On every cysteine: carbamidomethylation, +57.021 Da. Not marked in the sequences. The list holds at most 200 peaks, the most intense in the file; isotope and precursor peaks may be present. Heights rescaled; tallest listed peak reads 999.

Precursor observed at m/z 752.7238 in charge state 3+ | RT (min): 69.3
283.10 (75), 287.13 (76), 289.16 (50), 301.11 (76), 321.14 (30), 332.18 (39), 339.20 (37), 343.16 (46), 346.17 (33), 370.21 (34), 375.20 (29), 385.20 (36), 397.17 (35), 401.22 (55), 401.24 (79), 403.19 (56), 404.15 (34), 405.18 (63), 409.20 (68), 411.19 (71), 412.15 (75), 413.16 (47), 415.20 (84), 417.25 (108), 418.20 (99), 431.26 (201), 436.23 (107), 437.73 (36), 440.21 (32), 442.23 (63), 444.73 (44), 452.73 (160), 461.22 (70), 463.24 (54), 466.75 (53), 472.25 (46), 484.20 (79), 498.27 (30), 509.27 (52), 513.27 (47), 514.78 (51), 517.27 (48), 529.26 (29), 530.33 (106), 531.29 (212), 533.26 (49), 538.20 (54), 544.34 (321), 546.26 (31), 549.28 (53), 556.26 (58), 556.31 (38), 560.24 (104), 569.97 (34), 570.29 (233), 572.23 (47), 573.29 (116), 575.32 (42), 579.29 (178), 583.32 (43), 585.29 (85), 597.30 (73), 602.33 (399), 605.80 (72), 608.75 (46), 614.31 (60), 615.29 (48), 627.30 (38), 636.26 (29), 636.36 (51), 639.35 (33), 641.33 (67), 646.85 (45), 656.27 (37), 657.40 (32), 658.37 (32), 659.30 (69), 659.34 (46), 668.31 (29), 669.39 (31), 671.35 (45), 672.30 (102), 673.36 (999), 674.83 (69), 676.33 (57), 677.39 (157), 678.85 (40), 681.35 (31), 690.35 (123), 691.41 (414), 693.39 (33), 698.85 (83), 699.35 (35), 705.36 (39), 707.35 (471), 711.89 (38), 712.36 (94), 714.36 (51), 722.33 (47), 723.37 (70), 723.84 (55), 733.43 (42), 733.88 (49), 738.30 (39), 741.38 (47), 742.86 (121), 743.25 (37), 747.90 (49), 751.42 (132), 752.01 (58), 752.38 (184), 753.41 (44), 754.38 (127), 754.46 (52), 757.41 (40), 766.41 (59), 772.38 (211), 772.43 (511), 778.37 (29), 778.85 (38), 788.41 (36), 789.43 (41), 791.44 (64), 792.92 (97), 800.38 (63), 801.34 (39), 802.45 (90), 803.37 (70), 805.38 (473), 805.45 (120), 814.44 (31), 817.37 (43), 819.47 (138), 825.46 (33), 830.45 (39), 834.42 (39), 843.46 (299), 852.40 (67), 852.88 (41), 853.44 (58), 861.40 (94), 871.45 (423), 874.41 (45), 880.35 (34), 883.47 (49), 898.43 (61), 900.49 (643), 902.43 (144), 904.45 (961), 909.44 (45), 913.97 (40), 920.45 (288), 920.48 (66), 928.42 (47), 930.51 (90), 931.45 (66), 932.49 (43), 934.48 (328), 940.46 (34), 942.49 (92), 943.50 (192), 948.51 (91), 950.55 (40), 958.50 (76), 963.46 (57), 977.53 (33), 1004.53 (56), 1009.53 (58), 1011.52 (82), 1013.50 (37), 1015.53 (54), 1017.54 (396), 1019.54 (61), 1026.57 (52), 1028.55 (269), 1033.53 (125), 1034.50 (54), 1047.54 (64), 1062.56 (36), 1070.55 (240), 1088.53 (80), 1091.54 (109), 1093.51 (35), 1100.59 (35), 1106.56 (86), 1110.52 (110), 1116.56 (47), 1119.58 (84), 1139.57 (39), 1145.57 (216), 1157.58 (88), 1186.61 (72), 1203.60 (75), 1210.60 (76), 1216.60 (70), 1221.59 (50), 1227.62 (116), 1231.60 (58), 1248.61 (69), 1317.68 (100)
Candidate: LPEGFEVVAQSAQGAVAALENR
Probability correct: 99%
Modified residues: none | Monoisotopic mass: 2255.1546 Da | Matched intensity: 27% | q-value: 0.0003 | Measured neutral mass: 2255.150 Da | Stretches of unproven order: L1-V7, N21-R22
Identified fragments:
287.13 → internal AQS
289.16 → y2
418.20 → y3
442.23 → y9-NH3++
513.27 → y4-H2O
514.78 → y10++
531.29 → y4
585.29 → y5-NH3
602.33 → y5
659.30 → internal PEGFEV
673.36 → y6
754.38 → b7-H2O
772.38 → b7
772.43 → y7
843.46 → y8
853.44 → b8-H2O
871.45 → b8
883.47 → y9-NH3
900.49 → y9
942.49 → b9
1011.52 → y10-NH3
1028.55 → y10
1070.55 → b10
1139.57 → b11-H2O
1157.58 → b11
1186.61 → y12
1210.60 → b12-H2O

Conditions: The analysed material came from Arabidopsis thaliana. Sample conditions: extract: IgG bead affinity purification, in-gel tryptic digest. The sample was digested using trypsin. Instrument: maXis.